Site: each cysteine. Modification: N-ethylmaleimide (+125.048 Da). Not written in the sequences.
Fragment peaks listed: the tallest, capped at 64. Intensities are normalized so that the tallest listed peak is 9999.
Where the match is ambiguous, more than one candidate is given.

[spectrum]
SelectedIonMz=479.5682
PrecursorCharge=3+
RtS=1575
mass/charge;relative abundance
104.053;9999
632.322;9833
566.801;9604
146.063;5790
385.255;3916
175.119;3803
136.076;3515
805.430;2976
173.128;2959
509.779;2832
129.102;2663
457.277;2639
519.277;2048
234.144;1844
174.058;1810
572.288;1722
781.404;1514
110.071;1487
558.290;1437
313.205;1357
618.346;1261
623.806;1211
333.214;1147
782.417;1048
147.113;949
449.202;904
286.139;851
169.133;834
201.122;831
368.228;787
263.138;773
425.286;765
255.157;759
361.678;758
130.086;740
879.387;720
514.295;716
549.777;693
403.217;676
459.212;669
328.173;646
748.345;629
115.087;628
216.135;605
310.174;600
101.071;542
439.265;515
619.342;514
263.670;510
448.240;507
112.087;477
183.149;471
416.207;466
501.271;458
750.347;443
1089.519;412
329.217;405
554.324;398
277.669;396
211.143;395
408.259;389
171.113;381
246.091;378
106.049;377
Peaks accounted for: 104.053 Imm-M, 110.071 Imm-H, 112.087 Imm-R-17, 146.063 a1, 174.058 b1, 175.119 y1, 183.149 internal-PL-28, 211.143 internal-PL, 246.091 internal-MN, 328.173 internal-NGR, 368.228 y3-17, 385.255 y3, 403.217 y7(2+), 459.212 internal-MNGR, 501.271 y9-17(2+), 509.779 y9(2+), 514.295 y4, 558.290 y10-17(2+), 566.801 y10(2+), 623.806 y11-17(2+), 632.322 y11(2+), 805.430 y7
Best candidate: (+42.01)-MMNGRPGHEPLR
Posterior probability: 99%
Modified residues: acetylation on the N-terminus | Formula: C59H97N21O17S2 | Calculated mass: 1435.6813 Da | Share of listed intensity explained: 59% | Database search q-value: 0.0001 | Protein match: NADH dehydrogenase [ubiquinone] 1 subunit C2 (Ndufc2, A6I691) | Protein positions: 1-12 | Organism: Rattus norvegicus | Precursor neutral mass: 1435.683 Da
Further peaks fit a co-eluting peptide: TVKQPVYVADVSK [z=3] - 147.113 y1, 201.122 b2, 234.144 y2, 329.217 b3, 333.214 y3, 448.240 y4, 457.277 b4, 519.277 y5, 554.324 b5, 618.346 y6, 781.404 y7

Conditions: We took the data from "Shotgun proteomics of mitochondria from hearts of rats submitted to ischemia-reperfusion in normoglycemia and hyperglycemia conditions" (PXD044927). The sample under study is from Rattus norvegicus. The sample: material: cardiac mitochondria; treatment: ex vivo ischemia-reperfusion; medium: hyperglycemic Krebs-Henseleit buffer. Cleaved with trypsin. Mass spectrometer: Q Exactive HF.